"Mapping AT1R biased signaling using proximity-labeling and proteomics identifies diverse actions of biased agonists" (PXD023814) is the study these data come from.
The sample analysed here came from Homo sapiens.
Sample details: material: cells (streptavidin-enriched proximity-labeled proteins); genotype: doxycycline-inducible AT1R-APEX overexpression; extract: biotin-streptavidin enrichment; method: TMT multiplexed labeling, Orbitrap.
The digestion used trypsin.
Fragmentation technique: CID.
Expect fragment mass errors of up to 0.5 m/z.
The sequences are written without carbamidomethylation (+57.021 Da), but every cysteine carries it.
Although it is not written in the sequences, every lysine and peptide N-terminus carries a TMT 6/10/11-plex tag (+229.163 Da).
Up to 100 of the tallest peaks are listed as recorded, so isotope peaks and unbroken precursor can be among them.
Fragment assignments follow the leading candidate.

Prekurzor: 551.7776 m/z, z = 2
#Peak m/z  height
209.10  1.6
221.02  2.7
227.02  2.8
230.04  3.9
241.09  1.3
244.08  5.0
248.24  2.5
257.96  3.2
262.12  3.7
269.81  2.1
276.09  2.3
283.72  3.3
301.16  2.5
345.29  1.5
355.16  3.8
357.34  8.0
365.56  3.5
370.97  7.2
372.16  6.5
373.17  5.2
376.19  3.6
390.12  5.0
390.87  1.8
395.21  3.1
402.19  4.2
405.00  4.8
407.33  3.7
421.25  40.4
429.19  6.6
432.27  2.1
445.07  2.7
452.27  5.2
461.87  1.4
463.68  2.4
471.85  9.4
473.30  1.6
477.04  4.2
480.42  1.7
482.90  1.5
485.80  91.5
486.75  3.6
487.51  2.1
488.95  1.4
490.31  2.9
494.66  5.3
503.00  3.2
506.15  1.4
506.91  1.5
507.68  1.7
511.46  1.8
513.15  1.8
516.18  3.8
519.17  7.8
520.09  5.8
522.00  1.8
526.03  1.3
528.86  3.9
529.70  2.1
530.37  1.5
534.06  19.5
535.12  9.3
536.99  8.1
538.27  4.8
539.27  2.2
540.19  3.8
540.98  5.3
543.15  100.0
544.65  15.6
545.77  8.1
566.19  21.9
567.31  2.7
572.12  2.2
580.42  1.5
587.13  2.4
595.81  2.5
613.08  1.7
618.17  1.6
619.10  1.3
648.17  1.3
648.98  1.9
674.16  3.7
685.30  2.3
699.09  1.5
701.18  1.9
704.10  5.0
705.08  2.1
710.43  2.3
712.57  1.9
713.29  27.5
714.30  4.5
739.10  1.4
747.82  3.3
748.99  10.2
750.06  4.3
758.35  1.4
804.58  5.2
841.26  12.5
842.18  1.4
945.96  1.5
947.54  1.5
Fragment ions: 262.12 = y2 +EN, 390.12 = y3 +Q, 536.99 = y4 +F, 674.16 = y5 +H, 301.16 = b1 +A, 429.19 = b2 +Q, 566.19 = b3 +H, 713.29 = b4 +F, 357.34 = b4++, 841.26 = b5 +Q, 421.25 = b5++, 485.80 = b6++ +E, 519.17 = y4-H2O, 538.27 = a3, 685.30 = a4, 543.15 = prec-H2O++, 567.31 = b3 13C, 714.30 = b4 13C, 842.18 = b5 13C
Peptide: AQHFQEN, 98%
Mods: only the fixed ones
Mass error: +0.0 ppm
Share of listed intensity explained: 56%
Backbone bonds with an ion: 6 of 6
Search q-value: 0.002
Termini: one end was not made by the enzyme